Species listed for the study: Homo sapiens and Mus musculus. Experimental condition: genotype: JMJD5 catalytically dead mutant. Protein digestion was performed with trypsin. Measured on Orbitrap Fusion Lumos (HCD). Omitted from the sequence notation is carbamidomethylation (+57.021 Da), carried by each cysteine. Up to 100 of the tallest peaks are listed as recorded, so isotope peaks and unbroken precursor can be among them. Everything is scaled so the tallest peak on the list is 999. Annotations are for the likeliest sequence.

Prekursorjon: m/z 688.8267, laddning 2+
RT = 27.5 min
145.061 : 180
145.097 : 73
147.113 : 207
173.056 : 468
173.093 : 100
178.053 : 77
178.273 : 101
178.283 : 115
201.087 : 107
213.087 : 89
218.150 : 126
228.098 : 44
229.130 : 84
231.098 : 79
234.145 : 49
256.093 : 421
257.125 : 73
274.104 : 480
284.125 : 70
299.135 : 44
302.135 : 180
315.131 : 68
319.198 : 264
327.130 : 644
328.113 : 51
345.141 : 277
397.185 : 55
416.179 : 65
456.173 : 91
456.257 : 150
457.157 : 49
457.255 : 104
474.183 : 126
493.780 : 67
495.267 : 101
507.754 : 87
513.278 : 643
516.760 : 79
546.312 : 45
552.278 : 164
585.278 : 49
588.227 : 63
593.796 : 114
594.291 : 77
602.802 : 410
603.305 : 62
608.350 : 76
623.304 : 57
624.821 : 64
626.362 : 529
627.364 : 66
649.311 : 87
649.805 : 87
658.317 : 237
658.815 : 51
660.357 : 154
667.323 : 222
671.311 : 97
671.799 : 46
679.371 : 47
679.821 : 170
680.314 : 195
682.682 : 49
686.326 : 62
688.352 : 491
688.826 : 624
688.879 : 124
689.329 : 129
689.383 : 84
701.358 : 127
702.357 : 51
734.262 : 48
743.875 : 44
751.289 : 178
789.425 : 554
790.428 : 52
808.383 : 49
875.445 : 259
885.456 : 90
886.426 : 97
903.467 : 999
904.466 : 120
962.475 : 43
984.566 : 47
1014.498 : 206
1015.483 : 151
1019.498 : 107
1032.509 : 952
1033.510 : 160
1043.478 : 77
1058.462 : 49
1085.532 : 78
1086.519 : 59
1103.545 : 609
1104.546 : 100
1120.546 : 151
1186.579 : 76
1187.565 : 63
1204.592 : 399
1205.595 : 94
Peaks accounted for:
* 147.113 = y1 +K
* 218.150 = y2 +A
* 319.198 = y3 +T
* 456.257 = y4 +H
* 513.278 = y5 +G
* 626.362 = y6 +L
* 789.425 = y7 +Y
* 903.467 = y8 +N
* 1032.509 = y9 +E
* 516.760 = y9^2
* 1103.545 = y10 +A
* 552.278 = y10^2
* 1204.592 = y11 +T
* 602.802 = y11^2
* 173.056 = b1 +(carb)-E
* 274.104 = b2 +T
* 345.141 = b3 +A
* 474.183 = b4 +E
* 588.227 = b5 +N
* 751.289 = b6 +Y
* 1058.462 = b9 +LGH
* 495.267 = y5-H2O
* 608.350 = y6-H2O
* 885.456 = y8-H2O
* 1014.498 = y9-H2O
* 1015.483 = y9-NH3
* 507.754 = y9-H2O^2
* 1085.532 = y10-H2O
* 1086.519 = y10-NH3
* 1186.579 = y11-H2O
* 1187.565 = y11-NH3
* 593.796 = y11-H2O^2
* 256.093 = b2-H2O
* 327.130 = b3-H2O
* 456.173 = b4-H2O
* 734.262 = b6-NH3
* 145.061 = a1
* 679.821 = prec-H2O^2
* 680.314 = prec-NH3^2
* 688.826 = prec^2
* 145.097 = internal TA-CO
* 173.093 = internal TA
* 201.087 = internal AE
* 284.125 = internal TAE-H2O
* 302.135 = internal TAE
* 315.131 = internal AEN
* 416.179 = internal TAEN
* 603.305 = y11^2+i
* 627.364 = y6+i
* 689.329 = prec^2+i
* 790.428 = y7+i
* 904.466 = y8+i
* 1033.510 = y9+i
* 1104.546 = y10+i
* 1205.595 = y11+i
Interpretation: (carb)-ETAENYLGHTAK (probable)
Modified residues: carbamylation on the N-terminus
Precursor error: +1.5 ppm
Share of listed intensity explained: 75%
Bonds covered: 11 of 11
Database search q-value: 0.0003